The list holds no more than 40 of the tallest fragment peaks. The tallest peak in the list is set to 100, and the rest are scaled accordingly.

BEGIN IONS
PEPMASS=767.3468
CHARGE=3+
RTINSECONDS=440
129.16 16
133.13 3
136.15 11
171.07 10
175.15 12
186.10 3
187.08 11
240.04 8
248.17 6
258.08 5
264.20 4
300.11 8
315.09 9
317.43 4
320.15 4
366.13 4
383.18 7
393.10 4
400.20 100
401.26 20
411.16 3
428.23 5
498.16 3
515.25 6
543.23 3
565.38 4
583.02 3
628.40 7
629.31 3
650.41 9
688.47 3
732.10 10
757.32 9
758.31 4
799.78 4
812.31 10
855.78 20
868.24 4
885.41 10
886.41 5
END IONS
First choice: LGEQYSC[Carbamidomethyl]YGDGGKQELDPQR - very strong, 99%
Elemental formula: C96H146N28O36S | Calculated mass: 2299.0175 Da | Mass error: +0.5 ppm | Bond coverage: 13 of 19 | Neutral mass: 2299.019 Da | Order not fixed by the main ion series: L1-G2, G9-K13, P18-Q19
Assigned peaks: Imm-Y (136.15); b2 (171.07); y1 (175.15); y4²⁺ (258.08); b3 (300.11); y3-NH3 (383.18); y3 (400.20); y3 iso1 (401.26); b4-NH3 (411.16); b4 (428.23); y4-NH3 (498.16); y4 (515.25); y5 (628.40); y5 iso1 (629.31); y12²⁺ (650.41); y13²⁺ (732.10); y6 (757.32); y6 iso1 (758.31); y14²⁺ (812.31); y15²⁺ (855.78); y7 (885.41); y7 iso1 (886.41)

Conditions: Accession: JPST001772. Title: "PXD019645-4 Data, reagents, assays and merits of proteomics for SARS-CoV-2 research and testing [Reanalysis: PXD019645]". Spectral libraries for DIA and PRM assays of viral proteins were also generated. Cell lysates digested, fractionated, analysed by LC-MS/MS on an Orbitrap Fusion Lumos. The protease here was trypsin. Instrument used: Orbitrap Fusion Lumos. Fragment masses are of low resolution, good to about 0.5 m/z.